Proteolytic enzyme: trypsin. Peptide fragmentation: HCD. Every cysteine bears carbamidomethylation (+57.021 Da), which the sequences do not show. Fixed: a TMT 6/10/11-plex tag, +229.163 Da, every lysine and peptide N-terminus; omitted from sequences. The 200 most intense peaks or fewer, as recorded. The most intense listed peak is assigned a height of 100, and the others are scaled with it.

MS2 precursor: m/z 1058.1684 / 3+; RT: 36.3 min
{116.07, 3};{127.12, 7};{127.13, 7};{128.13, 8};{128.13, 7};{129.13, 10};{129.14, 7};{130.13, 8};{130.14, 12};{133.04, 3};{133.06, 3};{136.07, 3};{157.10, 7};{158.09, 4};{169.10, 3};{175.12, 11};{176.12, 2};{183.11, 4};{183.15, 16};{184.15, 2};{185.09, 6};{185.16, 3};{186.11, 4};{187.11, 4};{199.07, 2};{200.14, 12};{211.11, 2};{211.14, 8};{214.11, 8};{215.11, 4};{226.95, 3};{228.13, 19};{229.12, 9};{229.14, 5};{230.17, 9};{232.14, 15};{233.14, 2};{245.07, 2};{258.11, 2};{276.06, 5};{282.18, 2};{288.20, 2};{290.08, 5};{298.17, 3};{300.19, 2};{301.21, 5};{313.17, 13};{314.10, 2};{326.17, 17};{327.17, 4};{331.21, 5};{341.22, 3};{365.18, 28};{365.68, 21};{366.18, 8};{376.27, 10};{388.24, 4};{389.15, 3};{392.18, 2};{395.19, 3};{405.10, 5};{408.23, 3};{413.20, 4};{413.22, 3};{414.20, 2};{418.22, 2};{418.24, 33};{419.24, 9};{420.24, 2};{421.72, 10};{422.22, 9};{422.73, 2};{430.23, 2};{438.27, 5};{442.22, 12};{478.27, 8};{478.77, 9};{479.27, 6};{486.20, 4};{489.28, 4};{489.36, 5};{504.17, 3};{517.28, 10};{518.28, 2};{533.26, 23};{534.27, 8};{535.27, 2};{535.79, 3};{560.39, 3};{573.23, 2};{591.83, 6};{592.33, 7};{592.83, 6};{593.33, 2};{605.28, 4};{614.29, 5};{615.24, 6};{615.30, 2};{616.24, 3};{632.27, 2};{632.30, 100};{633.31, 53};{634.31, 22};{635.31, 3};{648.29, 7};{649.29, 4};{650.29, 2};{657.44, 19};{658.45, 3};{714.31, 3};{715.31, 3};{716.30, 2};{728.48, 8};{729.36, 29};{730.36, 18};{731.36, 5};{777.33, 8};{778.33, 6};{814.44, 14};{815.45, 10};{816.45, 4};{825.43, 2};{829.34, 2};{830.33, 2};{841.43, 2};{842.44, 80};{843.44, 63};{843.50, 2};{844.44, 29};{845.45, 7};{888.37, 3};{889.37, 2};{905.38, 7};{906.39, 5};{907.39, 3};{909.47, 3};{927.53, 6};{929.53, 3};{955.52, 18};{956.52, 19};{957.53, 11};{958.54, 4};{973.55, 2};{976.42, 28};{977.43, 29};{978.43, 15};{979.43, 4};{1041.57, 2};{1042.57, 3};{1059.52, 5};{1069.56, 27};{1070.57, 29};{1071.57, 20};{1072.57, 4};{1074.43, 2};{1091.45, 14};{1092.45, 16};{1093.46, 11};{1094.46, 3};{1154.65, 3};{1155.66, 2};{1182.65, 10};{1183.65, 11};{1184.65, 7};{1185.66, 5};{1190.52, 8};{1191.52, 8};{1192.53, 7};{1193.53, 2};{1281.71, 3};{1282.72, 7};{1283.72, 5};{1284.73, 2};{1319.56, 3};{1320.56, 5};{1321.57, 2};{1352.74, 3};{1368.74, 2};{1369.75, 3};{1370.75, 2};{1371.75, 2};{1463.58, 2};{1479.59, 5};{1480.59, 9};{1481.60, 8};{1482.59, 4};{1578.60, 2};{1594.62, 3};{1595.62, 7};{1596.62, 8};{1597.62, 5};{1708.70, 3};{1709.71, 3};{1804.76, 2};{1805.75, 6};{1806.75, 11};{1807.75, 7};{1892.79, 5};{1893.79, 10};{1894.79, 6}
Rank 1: ASEDPLLNLVSPLDCEVDAQEDDSVGR
Confidence: 0.99
Chemical formula: C129[13C]4H215N34[15N]O52S
Calculated monoisotopic mass: 3171.5081 Da
Precursor error: -7.8 ppm
Share of listed intensity explained: 76%
Bonds covered: 25 of 26
Measured neutral mass: 3171.483 Da
Stretches of unproven order: P12-L13
Assignments: 127.12: reporter; 127.13: reporter; 128.13: reporter; 128.13: reporter; 129.13: reporter; 129.14: reporter; 130.13: reporter; 130.14: reporter; 133.04: C(cam) immonium; 157.10: internal-VG; 158.09: y1-17; 169.10: internal-VS-18; 175.12: y1; 176.12: y1 iso1; 183.15: internal-PL-28; 184.15: internal-PL-28 iso1; 185.09: internal-SP; 187.11: internal-VS; 200.14: internal-LN-28; 211.14: internal-PL; 215.11: y2-17; 228.13: internal-LN; 229.12: internal-LD; 229.14: internal-LN iso1; 230.17: intact tag; 232.14: y2; 233.14: y2 iso1; 245.07: internal-ED; 258.11: internal-QE; 276.06: internal-DC; 282.18: internal-LVS-18; 290.08: internal-CE; 298.17: internal-SPL; 300.19: internal-LVS; 301.21: b1; 326.17: internal-DPL; 327.17: internal-DPL iso1; 331.21: y3; 341.22: internal-LLN; 388.24: b2; 389.15: internal-LDC; 405.10: internal-DCE; 413.20: internal-SPLD; 414.20: internal-SPLD iso1; 418.24: y4; 419.24: y4 iso1; 420.24: y4 iso2; 438.27: internal-PLLN; 486.20: internal-PLDC; 489.28: a3; 504.17: internal-DCEV; 517.28: b3; 518.28: b3 iso1; 533.26: y5; 534.27: y5 iso1; 535.27: y5 iso2; 614.29: b4-18; 615.24: internal-PLDCE; 615.30: b4-18 iso1; 616.24: internal-PLDCE iso1; 632.30: b4; 633.31: b4 iso1; 634.31: b4 iso2; 635.31: b4 iso3; 648.29: y6; 649.29: y6 iso1; 650.29: y6 iso2; 714.31: internal-PLDCEV; 715.31: internal-PLDCEV iso1; 729.36: b5; 730.36: b5 iso1; 731.36: b5 iso2; 777.33: y7; 778.33: y7 iso1; 814.44: a6; 815.45: a6 iso1; 816.45: a6 iso2; 842.44: b6; 843.44: b6 iso1; 844.44: b6 iso2; 845.45: b6 iso3; 888.37: y8-17; 889.37: y8-17 iso1; 905.38: y8; 906.39: y8 iso1; 907.39: y8 iso2; 927.53: a7; 955.52: b7; 956.52: b7 iso1; 957.53: b7 iso2; 958.54: b7 iso3; 976.42: y9; 977.43: y9 iso1; 978.43: y9 iso2; 979.43: y9 iso3; 1041.57: a8; 1069.56: b8; 1070.57: b8 iso1; 1071.57: b8 iso2; 1072.57: b8 iso3; 1074.43: y10-17; 1091.45: y10; 1092.45: y10 iso1; 1093.46: y10 iso2; 1094.46: y10 iso3; 1154.65: a9; 1155.66: a9 iso1; 1182.65: b9; 1183.65: b9 iso1; 1184.65: b9 iso2; 1185.66: b9 iso3; 1190.52: y11; 1191.52: y11 iso1; 1192.53: y11 iso2; 1193.53: y11 iso3; 1281.71: b10; 1319.56: y12; 1320.56: y12 iso1; 1321.57: y12 iso2; 1368.74: b11; 1369.75: b11 iso1; 1370.75: b11 iso2; 1371.75: b11 iso3; 1479.59: y13; 1594.62: y14; 1804.76: y16